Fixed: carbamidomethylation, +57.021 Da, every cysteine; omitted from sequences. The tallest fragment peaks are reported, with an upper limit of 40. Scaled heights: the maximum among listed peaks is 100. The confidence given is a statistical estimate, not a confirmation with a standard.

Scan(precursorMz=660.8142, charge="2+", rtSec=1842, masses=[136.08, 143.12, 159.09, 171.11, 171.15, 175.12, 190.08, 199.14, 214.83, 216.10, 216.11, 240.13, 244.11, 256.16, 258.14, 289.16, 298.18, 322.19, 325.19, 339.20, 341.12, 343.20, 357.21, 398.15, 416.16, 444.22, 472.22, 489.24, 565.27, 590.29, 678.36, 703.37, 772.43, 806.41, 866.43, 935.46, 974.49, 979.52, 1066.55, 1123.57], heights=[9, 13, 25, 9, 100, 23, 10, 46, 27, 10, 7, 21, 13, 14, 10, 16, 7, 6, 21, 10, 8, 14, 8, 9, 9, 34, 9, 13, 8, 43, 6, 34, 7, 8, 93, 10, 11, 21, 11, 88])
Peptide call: MSQSDIANAIDR
Conf.: leaning
Precursor neutral mass: 1319.614 Da
Explained peaks:
175.12	y1
974.49	y9
416.16	b4-H2O
772.43	y7

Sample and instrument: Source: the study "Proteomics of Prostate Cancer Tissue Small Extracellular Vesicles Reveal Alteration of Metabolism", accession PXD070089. Organism of origin: Mus musculus. Recorded for this sample: material: prostate tissue small extracellular vesicles; extract: ultracentrifugation with iodixanol density cushion. The digestion used trypsin. How were the spectra acquired? On Q Exactive HF, using HCD.